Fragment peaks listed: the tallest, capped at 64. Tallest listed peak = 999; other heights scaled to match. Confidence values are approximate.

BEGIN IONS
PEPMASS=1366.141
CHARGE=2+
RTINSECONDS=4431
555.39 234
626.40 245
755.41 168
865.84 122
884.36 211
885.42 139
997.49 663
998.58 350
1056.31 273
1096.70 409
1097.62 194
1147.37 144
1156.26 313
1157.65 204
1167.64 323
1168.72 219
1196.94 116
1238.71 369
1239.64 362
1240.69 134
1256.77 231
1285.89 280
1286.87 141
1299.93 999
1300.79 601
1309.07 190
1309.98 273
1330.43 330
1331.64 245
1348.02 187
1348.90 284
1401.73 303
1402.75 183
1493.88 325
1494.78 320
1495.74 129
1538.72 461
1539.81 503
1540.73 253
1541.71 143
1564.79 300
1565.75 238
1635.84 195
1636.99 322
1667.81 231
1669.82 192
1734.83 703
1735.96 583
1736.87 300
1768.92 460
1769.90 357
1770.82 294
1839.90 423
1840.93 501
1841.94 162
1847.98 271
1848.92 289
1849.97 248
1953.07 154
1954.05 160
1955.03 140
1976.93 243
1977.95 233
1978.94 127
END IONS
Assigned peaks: 555.39 [y6]; 626.40 [y7 +A]; 755.41 [y8 +E]; 884.36 [y9 +E]; 997.49 [y10 +L]; 1096.70 [y11 +V]; 1167.64 [y12 +A]; 1238.71 [y13 +A]; 1401.73 [y14 +Y]; 1538.72 [y15 +H]; 1667.81 [y16 +E]; 1768.92 [y17 +T]; 1839.90 [y18 +A]; 1953.07 [y19 +L]; 1056.31 [y21^2+ +SA]; 1156.26 [y23^2+ +SL]; 1493.88 [b14]; 1564.79 [b15 +A]; 1635.84 [b16 +A]; 1734.83 [b17 +V]; 1847.98 [b18 +L]; 1976.93 [b19 +E]; 1299.93 [b26^2+]; 885.42 [y9 M+1]; 998.58 [y10 M+1]; 1097.62 [y11 M+1]; 1168.72 [y12 M+1]; 1239.64 [y13 M+1]; 1402.75 [y14 M+1]; 1494.78 [b14 M+1]; 1539.81 [y15 M+1]; 1565.75 [b15 M+1]; 1735.96 [b17 M+1]; 1769.90 [y17 M+1]; 1840.93 [y18 M+1]; 1848.92 [b18 M+1]; 1954.05 [y19 M+1]; 1977.95 [b19 M+1]
Match: YGAESLSALATEHYAAVLEEAGGIGHD
Reliability: 99%
Elemental formula: C119H179N31O43 | Monoisotopic mass: 2730.2773 Da | Backbone bonds with an ion: 17 of 26 | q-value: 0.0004 | Observed mass: 2730.267 Da | Residues the ladder does not order: Y1-E4, S5-L6, S7-A8, G22-H26

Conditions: The study covers Streptococcus agalactiae FSL S3-026 and Streptococcus dysgalactiae subsp. equisimilis SK1249. Cleaved with trypsin. Fragments were measured at unit resolution, so match them within 0.5 m/z.